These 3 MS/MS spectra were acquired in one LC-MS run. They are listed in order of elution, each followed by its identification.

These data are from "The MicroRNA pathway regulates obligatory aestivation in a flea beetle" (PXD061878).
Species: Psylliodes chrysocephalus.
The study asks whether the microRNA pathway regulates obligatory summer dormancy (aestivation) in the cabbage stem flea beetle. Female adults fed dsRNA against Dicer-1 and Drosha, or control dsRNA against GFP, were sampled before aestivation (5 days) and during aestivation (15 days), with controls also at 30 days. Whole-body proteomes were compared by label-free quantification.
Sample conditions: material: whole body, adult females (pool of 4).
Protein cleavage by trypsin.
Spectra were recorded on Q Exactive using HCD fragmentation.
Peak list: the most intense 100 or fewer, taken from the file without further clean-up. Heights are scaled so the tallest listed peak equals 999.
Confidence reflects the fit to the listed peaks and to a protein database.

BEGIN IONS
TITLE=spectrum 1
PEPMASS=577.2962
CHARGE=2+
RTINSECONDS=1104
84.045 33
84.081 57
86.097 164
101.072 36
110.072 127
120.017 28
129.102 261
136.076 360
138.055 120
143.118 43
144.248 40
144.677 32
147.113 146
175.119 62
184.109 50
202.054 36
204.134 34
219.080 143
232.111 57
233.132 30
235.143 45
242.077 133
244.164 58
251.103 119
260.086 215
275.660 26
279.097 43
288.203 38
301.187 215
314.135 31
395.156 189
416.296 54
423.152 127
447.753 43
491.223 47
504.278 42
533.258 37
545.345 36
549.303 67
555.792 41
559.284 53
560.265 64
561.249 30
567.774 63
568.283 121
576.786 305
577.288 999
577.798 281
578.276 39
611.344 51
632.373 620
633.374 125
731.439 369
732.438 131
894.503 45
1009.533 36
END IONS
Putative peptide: GSDYVSEIRK
Probability correct: 0.99
Calculated mass: 1152.5775 Da | Order not shown by the fragments: G1-S2, I8-R9
Fragment ions: {"147.113": "y1", "416.296": "y3", "545.345": "y4", "632.373": "y5", "731.439": "y6", "894.503": "y7", "447.753": "y7++", "1009.533": "y8", "260.086": "b3", "423.152": "b4", "129.102": "y1-H2O", "242.077": "b3-H2O", "395.156": "a4", "568.283": "p-H2O++", "251.103": "internal DY-CO", "279.097": "internal DY", "84.045": "E-H2O immonium", "84.081": "K-NH3 immonium", "86.097": "L/I immonium", "136.076": "Y immonium", "633.374": "y5 M+1", "732.438": "y6 M+1"}

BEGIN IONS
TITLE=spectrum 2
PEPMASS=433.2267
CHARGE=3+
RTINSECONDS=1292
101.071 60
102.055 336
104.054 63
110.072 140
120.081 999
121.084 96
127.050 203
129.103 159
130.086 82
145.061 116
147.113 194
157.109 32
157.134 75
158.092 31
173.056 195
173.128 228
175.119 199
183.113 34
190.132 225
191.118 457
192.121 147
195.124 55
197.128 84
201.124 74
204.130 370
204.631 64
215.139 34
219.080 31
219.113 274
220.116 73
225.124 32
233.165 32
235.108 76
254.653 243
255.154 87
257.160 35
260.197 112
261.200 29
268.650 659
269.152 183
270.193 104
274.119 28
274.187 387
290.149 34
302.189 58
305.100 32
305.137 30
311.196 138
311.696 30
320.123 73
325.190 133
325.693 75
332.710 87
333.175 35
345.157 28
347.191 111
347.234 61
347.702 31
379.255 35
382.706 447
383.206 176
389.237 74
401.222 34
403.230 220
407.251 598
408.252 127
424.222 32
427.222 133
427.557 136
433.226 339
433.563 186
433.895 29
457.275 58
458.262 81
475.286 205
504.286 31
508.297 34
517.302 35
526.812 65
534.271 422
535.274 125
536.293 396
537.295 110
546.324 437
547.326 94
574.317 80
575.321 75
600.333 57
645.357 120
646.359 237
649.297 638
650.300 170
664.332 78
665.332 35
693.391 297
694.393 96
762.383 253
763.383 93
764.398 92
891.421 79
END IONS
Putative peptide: RLHELDMEVR
Probability correct: 0.99
Calculated mass: 1296.6609 Da | Order not shown by the fragments: R1-L2
Fragment ions: {"175.119": "y1", "274.187": "y2", "403.230": "y3", "534.271": "y4", "649.297": "y5", "762.383": "y6", "891.421": "y7", "270.193": "b2", "407.251": "b3", "204.130": "b3++", "536.293": "b4", "268.650": "b4++", "325.190": "b5++", "764.398": "b6", "382.706": "b6++", "157.109": "y1-H2O", "158.092": "y1-NH3", "257.160": "y2-NH3", "389.237": "b3-H2O", "195.124": "b3-H2O++", "379.255": "a3", "508.297": "a4", "427.222": "p-H2O+++", "433.226": "p+++", "102.055": "E immonium", "104.054": "M immonium", "110.072": "H immonium", "204.631": "b3++ M+1", "269.152": "b4++ M+1", "325.693": "b5++ M+1", "383.206": "b6++ M+1", "408.252": "b3 M+1", "427.557": "p-H2O+++ M+1", "433.563": "p+++ M+1", "433.895": "p+++ M+2", "535.274": "y4 M+1", "537.295": "b4 M+1", "650.300": "y5 M+1", "763.383": "y6 M+1"}

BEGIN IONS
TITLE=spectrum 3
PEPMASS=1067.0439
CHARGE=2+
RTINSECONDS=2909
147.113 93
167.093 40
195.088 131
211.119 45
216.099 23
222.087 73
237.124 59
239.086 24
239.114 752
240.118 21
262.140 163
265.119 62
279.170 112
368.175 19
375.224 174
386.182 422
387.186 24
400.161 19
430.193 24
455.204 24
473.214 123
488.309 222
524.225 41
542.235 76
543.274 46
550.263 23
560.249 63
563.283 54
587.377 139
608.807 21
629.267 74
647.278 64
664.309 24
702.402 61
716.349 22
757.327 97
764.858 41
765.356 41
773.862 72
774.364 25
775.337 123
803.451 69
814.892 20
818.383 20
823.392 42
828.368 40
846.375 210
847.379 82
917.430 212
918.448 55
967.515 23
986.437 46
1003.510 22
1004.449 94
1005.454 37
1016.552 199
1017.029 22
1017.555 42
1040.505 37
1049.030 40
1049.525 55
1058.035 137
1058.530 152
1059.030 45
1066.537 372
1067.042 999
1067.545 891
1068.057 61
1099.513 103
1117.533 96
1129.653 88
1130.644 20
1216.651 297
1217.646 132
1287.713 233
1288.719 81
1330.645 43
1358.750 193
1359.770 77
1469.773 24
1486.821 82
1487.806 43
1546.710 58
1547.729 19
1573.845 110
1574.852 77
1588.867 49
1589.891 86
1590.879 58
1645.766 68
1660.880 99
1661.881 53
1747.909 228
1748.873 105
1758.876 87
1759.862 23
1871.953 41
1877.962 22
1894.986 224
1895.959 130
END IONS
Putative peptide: THFSSSQAASLVNTDVLLDK
Probability correct: 0.99
Calculated mass: 2132.0750 Da | Order not shown by the fragments: T1-H2, A9-S10
Fragment ions: {"147.113": "y1", "262.140": "y2", "375.224": "y3", "488.309": "y4", "587.377": "y5", "702.402": "y6", "803.451": "y7", "1016.552": "y9", "1129.653": "y10", "1287.713": "y12", "1358.750": "y13", "1486.821": "y14", "1573.845": "y15", "1660.880": "y16", "1747.909": "y17", "1894.986": "y18", "239.114": "b2", "386.182": "b3", "473.214": "b4", "560.249": "b5", "647.278": "b6", "775.337": "b7", "846.375": "b8", "1004.449": "b10", "1117.533": "b11", "608.807": "b12++", "1330.645": "b13", "716.349": "b14++", "1546.710": "b15", "773.862": "b15++", "1645.766": "b16", "823.392": "b16++", "1758.876": "b17", "1871.953": "b18", "1469.773": "y14-NH3", "1877.962": "y18-NH3", "368.175": "b3-H2O", "455.204": "b4-H2O", "542.235": "b5-H2O", "629.267": "b6-H2O", "757.327": "b7-H2O", "828.368": "b8-H2O", "986.437": "b10-H2O", "1099.513": "b11-H2O", "550.263": "b11-H2O++", "764.858": "b15-H2O++", "814.892": "b16-NH3++", "211.119": "a2", "818.383": "a8", "1058.035": "p-H2O++", "1067.042": "p++", "216.099": "internal SQ", "430.193": "internal VNTD", "240.118": "b2 M+1", "387.186": "b3 M+1", "765.356": "b15-H2O++ M+1", "774.364": "b15++ M+1", "847.379": "b8 M+1", "1005.454": "b10 M+1", "1017.555": "y9 M+1", "1058.530": "p-H2O++ M+1", "1059.030": "p-H2O++ M+2", "1067.545": "p++ M+1", "1288.719": "y12 M+1", "1574.852": "y15 M+1", "1661.881": "y16 M+1"}